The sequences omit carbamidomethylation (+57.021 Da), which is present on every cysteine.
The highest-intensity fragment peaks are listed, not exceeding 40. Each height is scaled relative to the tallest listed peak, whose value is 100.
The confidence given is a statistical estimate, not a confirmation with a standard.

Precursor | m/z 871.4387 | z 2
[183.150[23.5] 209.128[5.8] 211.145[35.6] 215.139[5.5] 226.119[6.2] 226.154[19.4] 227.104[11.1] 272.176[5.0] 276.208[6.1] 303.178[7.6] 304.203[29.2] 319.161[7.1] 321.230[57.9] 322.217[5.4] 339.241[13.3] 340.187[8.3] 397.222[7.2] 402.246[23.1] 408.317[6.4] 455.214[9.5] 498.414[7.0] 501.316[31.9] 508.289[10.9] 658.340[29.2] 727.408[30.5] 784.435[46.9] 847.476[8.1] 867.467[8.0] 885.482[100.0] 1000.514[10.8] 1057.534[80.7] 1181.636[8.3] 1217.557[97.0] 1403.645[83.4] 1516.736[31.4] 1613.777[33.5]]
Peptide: KPLWCGDTGPEVVQR (very strong)
Modified residues: only the fixed ones
Elemental formula: C76H120N22O23S
Calculated mass: 1740.8617 Da
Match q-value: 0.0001
Assignments: y2 at 303.178; y3 at 402.246; y4 at 501.316; y6 at 727.408; y7 at 784.435; y8 at 885.482; y9 at 1000.514; y10 at 1057.534; y11 at 1217.557; y12 at 1403.645; y13 at 1516.736; y14 at 1613.777; b2 at 226.154; b3 at 339.241; y8-H2O at 867.467; b2-NH3 at 209.128; b3-H2O at 321.230; b3-NH3 at 322.217; b4-NH3 at 508.289; internal PL-CO at 183.150; internal PL at 211.145; internal PE at 227.104; internal PLW at 397.222

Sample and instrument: The peptides come from proteins digested with trypsin. Fragmentation: HCD; instrument: Q Exactive.